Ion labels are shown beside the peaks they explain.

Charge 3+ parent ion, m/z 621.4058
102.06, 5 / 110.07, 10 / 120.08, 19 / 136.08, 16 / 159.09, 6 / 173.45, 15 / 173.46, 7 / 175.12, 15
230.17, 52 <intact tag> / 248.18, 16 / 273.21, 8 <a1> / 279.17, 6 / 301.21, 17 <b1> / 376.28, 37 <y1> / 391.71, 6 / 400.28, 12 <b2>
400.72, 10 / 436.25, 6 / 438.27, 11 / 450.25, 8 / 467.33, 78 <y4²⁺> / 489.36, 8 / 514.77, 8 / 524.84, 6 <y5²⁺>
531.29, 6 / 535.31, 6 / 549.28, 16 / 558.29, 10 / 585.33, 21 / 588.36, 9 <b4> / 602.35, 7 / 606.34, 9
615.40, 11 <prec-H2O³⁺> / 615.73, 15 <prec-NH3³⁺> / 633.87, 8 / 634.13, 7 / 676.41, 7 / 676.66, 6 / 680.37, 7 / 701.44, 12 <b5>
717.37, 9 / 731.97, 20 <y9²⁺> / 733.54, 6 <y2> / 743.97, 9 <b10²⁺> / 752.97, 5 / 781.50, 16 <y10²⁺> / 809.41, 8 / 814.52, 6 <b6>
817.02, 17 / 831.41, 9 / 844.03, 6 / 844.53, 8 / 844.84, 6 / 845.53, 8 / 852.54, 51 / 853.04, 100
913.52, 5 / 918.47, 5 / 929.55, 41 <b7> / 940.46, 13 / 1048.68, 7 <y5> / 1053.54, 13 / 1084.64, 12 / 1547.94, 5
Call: [TMT6plex]-AVSTLIDSLK[TMT6plex]K[TMT6plex]
Reliability: 99%
Alternative assignments: -
Mods: a TMT 6/10/11-plex tag on the N-terminus, a TMT 6/10/11-plex tag on K10 and a TMT 6/10/11-plex tag on K11 | Precursor error: +5.3 ppm | Explained intensity: 39% | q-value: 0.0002 | From protein: Protein MON2 homolog (MON2, Q7Z3U7) | Protein positions: 1648-1658 | Taxon: Homo sapiens | Order not shown by the fragments: S3-T4, S8-L9

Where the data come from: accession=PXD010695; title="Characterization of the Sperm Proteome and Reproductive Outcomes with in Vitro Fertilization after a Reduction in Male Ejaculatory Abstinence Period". The material is from Homo sapiens. Sample conditions: material: sperm from semen; clinical group: normal. Digestion protease: trypsin. Precursors were fragmented using HCD; instrument: Orbitrap Fusion.